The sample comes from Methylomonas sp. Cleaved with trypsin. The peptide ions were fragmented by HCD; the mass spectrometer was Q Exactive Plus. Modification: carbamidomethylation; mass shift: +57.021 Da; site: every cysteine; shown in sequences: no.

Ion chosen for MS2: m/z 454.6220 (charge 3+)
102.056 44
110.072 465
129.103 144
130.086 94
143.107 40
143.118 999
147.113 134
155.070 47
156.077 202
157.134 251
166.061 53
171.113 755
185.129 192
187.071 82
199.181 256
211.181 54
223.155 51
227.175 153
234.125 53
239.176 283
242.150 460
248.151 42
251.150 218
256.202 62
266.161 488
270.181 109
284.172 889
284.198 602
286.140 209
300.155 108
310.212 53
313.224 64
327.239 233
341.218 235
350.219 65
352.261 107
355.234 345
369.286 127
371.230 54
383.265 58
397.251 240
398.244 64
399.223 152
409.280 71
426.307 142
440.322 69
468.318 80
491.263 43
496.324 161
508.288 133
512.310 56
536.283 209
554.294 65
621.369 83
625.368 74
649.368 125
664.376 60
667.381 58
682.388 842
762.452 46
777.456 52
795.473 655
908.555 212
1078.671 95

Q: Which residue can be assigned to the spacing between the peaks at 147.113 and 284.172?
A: The difference is 137.059, which corresponds to histidine (H), residue mass 137.059.

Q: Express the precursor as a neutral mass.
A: The calculation (m/z − 1.00728) × 3 returns 1360.844 Da.

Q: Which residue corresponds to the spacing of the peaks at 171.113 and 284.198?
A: The spacing comes out at 113.085. That corresponds to leucine or isoleucine (L/I), residue mass 113.084.

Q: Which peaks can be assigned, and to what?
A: a2 (143.12) | y2 (284.17) | y6 (682.39) | b2 (171.11) | y7 (795.47) | b3 (284.20) | y2-H2O (266.16) | imm. H (110.07) | int. ALG (242.15) | int. ALGL (355.23) | int. LI-CO (199.18) | int. AL-CO (157.13) | b4 (341.22) | int. IH (251.15) | y8 (908.56) | int. GEV (286.14) | int. AL (185.13) | y4 (496.32) | int. LI (227.18) | int. LGEV (399.22) | y1-H2O (129.10) | y1 (147.11) | int. LGE (300.16) | y1-NH3 (130.09) | int. GE (187.07) | y5 (625.37) | int. VIH (350.22) | a4 (313.22) | y7²⁺ (398.24) | a3 (256.20) | y6-H2O (664.38) | y7-H2O (777.46) | int. IH-CO (223.16) | imm. E (102.06)

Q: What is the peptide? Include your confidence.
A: VALGLILGEVIHK
Match probability: 99%
Next best: none

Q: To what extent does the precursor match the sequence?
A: Compared with the calculated m/z (454.6220), the error amounts to 0.0 ppm.

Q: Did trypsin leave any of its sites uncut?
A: No.